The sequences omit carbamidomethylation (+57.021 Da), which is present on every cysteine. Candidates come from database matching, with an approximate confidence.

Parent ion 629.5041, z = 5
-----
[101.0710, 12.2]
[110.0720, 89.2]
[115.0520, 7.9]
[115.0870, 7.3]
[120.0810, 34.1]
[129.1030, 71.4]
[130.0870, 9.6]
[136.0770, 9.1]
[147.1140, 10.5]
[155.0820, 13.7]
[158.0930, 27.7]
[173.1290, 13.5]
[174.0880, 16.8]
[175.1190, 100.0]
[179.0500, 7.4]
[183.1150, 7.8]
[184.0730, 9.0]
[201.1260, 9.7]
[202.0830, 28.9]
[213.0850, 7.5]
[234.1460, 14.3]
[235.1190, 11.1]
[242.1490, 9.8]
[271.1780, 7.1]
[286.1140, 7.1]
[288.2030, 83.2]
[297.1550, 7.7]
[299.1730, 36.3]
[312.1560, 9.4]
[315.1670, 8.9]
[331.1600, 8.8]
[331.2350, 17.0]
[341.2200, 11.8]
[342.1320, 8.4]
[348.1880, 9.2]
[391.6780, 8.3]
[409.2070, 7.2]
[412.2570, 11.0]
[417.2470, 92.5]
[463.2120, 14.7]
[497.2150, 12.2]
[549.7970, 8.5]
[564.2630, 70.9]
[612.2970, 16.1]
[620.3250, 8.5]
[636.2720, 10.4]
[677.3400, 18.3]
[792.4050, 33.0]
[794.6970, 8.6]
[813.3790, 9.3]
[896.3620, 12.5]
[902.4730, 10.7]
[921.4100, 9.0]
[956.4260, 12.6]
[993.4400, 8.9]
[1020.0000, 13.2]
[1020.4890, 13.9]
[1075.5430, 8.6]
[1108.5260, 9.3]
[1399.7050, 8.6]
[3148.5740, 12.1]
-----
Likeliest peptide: NSIQAETSHHPSTQHLYHNGNLITDNSK
Chance of being right: 90%
Molecular formula: C132H203N43O47 | Calculated monoisotopic mass: 3142.4817 Da | Precursor mass error: +0.8 ppm | Backbone bonds with an ion: 10 of 27 | Protein match: DNA damage-inducible protein 1 (ddi-1, Q7S906) | Residues: 33-60 | Protein's organism: Neurospora crassa | Precursor neutral mass: 3142.484 Da
Peak annotations: 101.0710 [imm. Q] | 110.0720 [imm. H] | 129.1030 [y1-H2O+] | 130.0870 [y1-NH3+] | 136.0770 [imm. Y] | 147.1140 [y1+] | 174.0880 [a2+] | 184.0730 [b2-H2O+] | 202.0830 [b2+] | 234.1460 [y2+] | 286.1140 [internal-NGN] | 297.1550 [b3-H2O+] | 315.1670 [b3+] | 331.1600 [y3-NH3+] | 341.2200 [internal-NLI] | 348.1880 [y3+] | 463.2120 [y4+] | 564.2630 [y5+] | 677.3400 [y6+] | 813.3790 [b8-H2O+] | 1020.0000 [y18++] | 1075.5430 [y10+]

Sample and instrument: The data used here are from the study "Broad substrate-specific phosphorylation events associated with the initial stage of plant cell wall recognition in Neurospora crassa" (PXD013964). The sample was taken from Neurospora crassa. Sample conditions: strain: FGSC 2489; genotype: wild type; medium: Vogel's salts, pre-grown on 2% sucrose; treatment: cellobiose; dose: 0.5%; time: 2 minute. The protease used was trypsin. The peptides were measured on Q Exactive.